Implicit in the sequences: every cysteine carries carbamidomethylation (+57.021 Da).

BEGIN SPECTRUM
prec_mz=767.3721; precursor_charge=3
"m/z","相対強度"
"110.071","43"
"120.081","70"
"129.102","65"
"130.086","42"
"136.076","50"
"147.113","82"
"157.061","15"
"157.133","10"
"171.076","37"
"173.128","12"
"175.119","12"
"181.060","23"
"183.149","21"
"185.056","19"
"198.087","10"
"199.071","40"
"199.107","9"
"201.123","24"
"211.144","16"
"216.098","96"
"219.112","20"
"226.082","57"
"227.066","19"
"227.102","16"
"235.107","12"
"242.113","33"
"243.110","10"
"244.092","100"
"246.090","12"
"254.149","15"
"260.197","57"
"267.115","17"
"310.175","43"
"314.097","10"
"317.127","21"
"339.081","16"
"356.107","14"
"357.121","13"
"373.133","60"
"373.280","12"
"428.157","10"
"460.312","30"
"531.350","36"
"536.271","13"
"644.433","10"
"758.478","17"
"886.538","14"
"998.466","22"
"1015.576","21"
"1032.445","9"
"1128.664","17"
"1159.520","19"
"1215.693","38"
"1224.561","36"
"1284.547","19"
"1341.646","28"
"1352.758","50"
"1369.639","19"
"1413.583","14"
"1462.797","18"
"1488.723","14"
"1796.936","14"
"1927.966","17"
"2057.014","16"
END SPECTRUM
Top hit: NEEMNAMQHSLEQNIASILK
Assignment confidence: 99%
Other candidates: none
Modified residues: none; Intensity explained: 58%; Cleavages seen: 15 of 19; Measured neutral mass: 2299.094 Da; Residues whose order the peaks leave open: N1-E2, N5-Q8
Peaks accounted for: immonium H = 110.071, y1-H2O = 129.102, y1-NH3 = 130.086, y1 = 147.113, int(SL-CO) = 173.128, int(SL) = 201.123, a2 = 216.098, b2-H2O = 226.082, b2-NH3 = 227.066, int(QN) = 243.110, b2 = 244.092, int(MN) = 246.090, y2 = 260.197, int(MNA) = 317.127, b3-NH3 = 356.107, b3 = 373.133, y3 = 373.280, y4 = 460.312, y5 = 531.350, y6 = 644.433, y7 = 758.478, y8 = 886.538, y9 = 1015.576, y10 = 1128.664, y11 = 1215.693, y12 = 1352.758, y13-H2O = 1462.797, y16 = 1796.936, y17 = 1927.966, y18 = 2057.014

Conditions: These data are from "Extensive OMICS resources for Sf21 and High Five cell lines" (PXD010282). Species in the dataset: Spodoptera frugiperda and Trichoplusia ni. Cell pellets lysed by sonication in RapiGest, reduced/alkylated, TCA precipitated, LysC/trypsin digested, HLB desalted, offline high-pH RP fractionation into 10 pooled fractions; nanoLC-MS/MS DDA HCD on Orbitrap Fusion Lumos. Recorded for this sample: strain: Sf21; material: cells; extract: tryptic peptides, high pH reversed-phase prefractionated; method: MaxQuant Andromeda peak list, HCD FTMS. Protease: trypsin. Processing: isotope clusters collapsed and converted to charge 1; other peaks left as measured.